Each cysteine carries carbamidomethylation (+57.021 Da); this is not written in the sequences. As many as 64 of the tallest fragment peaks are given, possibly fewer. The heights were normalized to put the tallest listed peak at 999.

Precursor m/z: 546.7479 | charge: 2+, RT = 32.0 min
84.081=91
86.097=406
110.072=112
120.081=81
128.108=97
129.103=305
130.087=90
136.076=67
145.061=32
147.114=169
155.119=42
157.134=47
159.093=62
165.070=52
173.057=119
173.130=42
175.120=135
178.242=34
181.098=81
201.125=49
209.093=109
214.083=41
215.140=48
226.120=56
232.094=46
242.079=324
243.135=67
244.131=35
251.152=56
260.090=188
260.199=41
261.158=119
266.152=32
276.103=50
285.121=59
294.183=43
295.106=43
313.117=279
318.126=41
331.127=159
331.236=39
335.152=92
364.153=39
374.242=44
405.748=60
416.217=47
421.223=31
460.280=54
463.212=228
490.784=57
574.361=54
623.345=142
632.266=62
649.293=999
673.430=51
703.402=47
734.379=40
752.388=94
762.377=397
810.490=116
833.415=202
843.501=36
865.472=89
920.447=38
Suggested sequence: DGSAIWQCR [99%]
Formula: C45H69N15O15S
Calculated monoisotopic mass: 1091.4818 Da
Error: -0.5 ppm
Explained intensity: 54%
Backbone bonds with an ion: 7 of 8
Measured neutral mass: 1091.481 Da
Annotation: 175.120 = y1 | 335.152 = y2 | 463.212 = y3 | 649.293 = y4 | 762.377 = y5 | 833.415 = y6 | 920.447 = y7 | 173.057 = b2 | 260.090 = b3 | 331.127 = b4 | 318.126 = y2-NH3 | 632.266 = y4-NH3 | 242.079 = b3-H2O | 313.117 = b4-H2O | 145.061 = a2 | 232.094 = a3 | 86.097 = immonium L/I | 159.093 = immonium W
Probable second peptide in the scan: EPLEYEAIK, 2+, precursor 546.29. Ions: 147.114 = y1 | 260.199 = y2 | 331.236 = y3 | 460.280 = y4 | 623.345 = y5 | 752.388 = y6 | 865.472 = y7

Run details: Biological source: Prevotella intermedia ATCC 25611 = DSM 20706. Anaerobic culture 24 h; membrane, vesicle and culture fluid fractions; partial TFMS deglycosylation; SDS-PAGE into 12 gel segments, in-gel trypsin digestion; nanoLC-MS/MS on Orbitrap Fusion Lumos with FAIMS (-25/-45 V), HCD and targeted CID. Recorded for this sample: strain: ATCC 25611; medium: brain-heart infusion and tryptic soy broth with hemin, vitamin K and cysteine; time: 24 h growth. Digested with trypsin. Measured on Orbitrap Fusion Lumos.